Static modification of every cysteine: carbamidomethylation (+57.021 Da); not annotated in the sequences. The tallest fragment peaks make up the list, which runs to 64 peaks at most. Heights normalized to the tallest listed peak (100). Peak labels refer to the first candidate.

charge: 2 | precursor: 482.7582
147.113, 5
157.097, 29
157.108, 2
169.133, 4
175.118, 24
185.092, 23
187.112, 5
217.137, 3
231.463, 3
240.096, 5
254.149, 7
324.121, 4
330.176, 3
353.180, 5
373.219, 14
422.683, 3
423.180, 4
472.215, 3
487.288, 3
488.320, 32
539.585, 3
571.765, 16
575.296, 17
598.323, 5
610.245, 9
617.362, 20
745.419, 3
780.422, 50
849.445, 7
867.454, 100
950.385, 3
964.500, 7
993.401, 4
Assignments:
175.118  y1
488.320  y4
617.362  y5
780.422  y6
867.454  y7
185.092  b2
157.108  y1-H2O
849.445  y7-H2O
157.097  a2
Rank 1: PSYESLIR
ID confidence: 99%
Modified residues: none
Molecular formula: C43H69N11O14
Monoisotopic mass: 963.5025 Da
Precursor error: -0.7 ppm
Share of listed intensity explained: 68%
Source protein: Proteasome component Ecm29 N-terminal domain-containing protein (ecps-1, Q18983)
Protein positions: 843-850
Taxon: Caenorhabditis elegans
Order taken from the database: S5-I7

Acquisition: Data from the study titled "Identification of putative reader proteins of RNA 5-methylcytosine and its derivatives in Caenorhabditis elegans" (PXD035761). Origin (species): Caenorhabditis elegans. Digested with trypsin. The instrument in this experiment was Q Exactive. Multiply charged fragments may be listed at their singly charged m/z, since the data were charge-deconvoluted.